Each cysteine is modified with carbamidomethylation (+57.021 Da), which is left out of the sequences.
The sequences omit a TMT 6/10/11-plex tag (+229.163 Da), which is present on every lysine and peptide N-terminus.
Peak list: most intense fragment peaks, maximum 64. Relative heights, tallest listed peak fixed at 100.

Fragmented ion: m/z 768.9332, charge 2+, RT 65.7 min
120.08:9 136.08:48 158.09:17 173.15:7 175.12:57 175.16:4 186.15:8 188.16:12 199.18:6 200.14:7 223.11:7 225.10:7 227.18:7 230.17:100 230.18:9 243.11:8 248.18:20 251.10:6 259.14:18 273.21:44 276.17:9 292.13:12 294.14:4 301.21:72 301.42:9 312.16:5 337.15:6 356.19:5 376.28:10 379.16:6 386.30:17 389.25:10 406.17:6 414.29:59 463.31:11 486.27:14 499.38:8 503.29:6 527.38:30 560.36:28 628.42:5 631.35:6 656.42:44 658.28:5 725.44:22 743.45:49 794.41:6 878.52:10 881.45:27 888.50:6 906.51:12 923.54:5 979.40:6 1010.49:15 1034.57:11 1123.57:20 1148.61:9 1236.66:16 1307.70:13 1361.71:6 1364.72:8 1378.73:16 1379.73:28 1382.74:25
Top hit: ALIESYQNLTR - confident, 99%
Modified residues: only the fixed ones | Chemical formula: C65[13C]4H114N17[15N]O21 | Theoretical neutral mass: 1535.8510 Da | Precursor error: +0.5 ppm | Share of listed intensity explained: 76% | Bonds covered: 10 of 10 | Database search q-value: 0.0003 | Taxon: Mus musculus | Order taken from the database: none
Fragment ions:
120.08 9 ?
136.08 48 Y immonium
158.09 17 y1-NH3
173.15 7 ?
175.12 57 y1
175.16 4 ?
186.15 8 ?
188.16 12 ?
199.18 6 int LI-CO
200.14 7 ?
223.11 7 int SY-CO
225.10 7 ?
227.18 7 int LI
230.17 100 tag ion
230.18 9 ?
243.11 8 int QN
248.18 20 ?
251.10 6 int SY
259.14 18 y2-NH3
273.21 44 a1
276.17 9 y2
292.13 12 int YQ
294.14 4 ?
301.21 72 b1
301.42 9 ?
312.16 5 ?
337.15 6 ?
356.19 5 int QNL
376.28 10 ?
379.16 6 int SYQ
386.30 17 a2
389.25 10 y3
406.17 6 int YQN
414.29 59 b2
463.31 11 ?
486.27 14 y4-NH3
499.38 8 a3
503.29 6 y4
527.38 30 b3
560.36 28 ?
628.42 5 a4
631.35 6 y5
656.42 44 b4
658.28 5 ?
725.44 22 b5-H2O
743.45 49 b5
794.41 6 y6
878.52 10 a6
881.45 27 y7
888.50 6 b6-H2O
906.51 12 b6
923.54 5 ?
979.40 6 ?
1010.49 15 y8
1034.57 11 b7
1123.57 20 y9
1148.61 9 b8
1236.66 16 y10
1307.70 13 ?
1361.71 6 ?
1364.72 8 ?
1378.73 16 ?
1379.73 28 ?
1382.74 25 ?

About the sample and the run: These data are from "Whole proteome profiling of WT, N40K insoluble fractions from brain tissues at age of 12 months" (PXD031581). The sample was obtained from Mus musculus. Digestion: trypsin. Acquisition details: instrument Q Exactive HF, fragmentation HCD.